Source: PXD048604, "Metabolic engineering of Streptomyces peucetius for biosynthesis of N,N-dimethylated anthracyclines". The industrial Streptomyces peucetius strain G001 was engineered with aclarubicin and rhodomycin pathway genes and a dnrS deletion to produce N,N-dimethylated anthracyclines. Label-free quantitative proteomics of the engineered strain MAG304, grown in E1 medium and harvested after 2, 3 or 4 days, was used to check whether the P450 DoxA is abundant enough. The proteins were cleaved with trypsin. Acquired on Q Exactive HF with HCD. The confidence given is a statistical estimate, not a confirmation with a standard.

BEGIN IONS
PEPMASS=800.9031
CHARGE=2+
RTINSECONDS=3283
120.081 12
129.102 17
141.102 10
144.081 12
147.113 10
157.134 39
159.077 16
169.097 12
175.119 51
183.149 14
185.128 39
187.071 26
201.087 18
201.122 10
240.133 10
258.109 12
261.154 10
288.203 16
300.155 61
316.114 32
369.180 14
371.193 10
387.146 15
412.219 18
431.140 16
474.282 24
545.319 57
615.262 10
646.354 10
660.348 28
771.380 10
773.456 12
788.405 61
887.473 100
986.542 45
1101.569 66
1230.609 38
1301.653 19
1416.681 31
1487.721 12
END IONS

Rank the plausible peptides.
IADAEDVVQDAWLR
ID confidence: very strong

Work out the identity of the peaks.
y7+ (887.473), y9+ (1101.569), b3+ (300.155), y6+ (788.405), y4+ (545.319), y1+ (175.119), y8+ (986.542), a2+ (157.134), b2+ (185.128), y10+ (1230.609), internal-DAE (316.114), y12+ (1416.681), y5+ (660.348), internal-AD (187.071), y3+ (474.282), y11+ (1301.653), internal-AE (201.087), internal-DAED (431.140), internal-AD-CO (159.077), y2+ (288.203), internal-ADA (258.109), y13+ (1487.721), b6+ (615.262), b4+ (371.193), y6-NH3+ (771.380)